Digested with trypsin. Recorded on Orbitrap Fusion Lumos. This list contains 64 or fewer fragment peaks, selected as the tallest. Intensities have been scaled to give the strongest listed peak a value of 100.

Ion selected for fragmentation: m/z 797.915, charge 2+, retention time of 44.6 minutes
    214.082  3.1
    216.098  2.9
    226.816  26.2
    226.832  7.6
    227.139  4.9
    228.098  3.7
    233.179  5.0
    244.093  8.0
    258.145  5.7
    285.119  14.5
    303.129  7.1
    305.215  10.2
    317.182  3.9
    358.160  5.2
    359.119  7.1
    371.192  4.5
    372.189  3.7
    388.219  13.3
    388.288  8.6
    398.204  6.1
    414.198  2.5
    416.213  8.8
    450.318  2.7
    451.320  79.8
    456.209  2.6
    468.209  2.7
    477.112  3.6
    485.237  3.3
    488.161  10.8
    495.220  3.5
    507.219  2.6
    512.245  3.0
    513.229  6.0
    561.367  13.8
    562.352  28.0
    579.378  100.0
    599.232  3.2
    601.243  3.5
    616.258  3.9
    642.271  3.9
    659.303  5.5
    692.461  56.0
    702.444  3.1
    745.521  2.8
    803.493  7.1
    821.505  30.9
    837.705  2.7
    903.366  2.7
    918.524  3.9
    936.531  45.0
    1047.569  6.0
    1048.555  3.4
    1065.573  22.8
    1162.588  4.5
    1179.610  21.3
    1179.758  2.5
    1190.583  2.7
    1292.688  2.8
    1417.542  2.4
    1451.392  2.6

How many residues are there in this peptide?
Length: 12 residues.

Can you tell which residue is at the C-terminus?
It is lysine (K).

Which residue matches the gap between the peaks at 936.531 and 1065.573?
The gap equals 129.042 and corresponds to glutamate (E), which has a residue mass of 129.043.

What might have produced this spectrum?
ASSGLNEDEIQK[TMTpro]
Conf.: secure

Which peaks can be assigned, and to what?
451.320 → y1
579.378 → y2
692.461 → y3
821.505 → y4
936.531 → y5
1065.573 → y6
1179.610 → y7
1292.688 → y8
303.129 → b4
416.213 → b5
659.303 → b7
903.366 → b9
561.367 → y2-H2O
562.352 → y2-NH3
803.493 → y4-H2O
918.524 → y5-H2O
1047.569 → y6-H2O
1048.555 → y6-NH3
1162.588 → y7-NH3
228.098 → b3-H2O
285.119 → b4-H2O
398.204 → b5-H2O
512.245 → b6-H2O
513.229 → b6-NH3
642.271 → b7-NH3
388.219 → a5
216.098 → internal-NE-CO
244.093 → internal-NE
258.145 → internal-SGL
358.160 → internal-DEI
359.119 → internal-NED
371.192 → internal-EIQ
372.189 → internal-SGLN
414.198 → internal-GLNE
488.161 → internal-NEDE
305.215 → whole tag

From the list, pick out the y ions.
y1, y2, y3, y4, y5, y6, y7 and y8.

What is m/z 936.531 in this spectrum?
Assignment for m/z 936.531: y5, i.e. the last 5 residues (DEIQK), charge 1+.

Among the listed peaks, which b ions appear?
b4, b5, b7 and b9.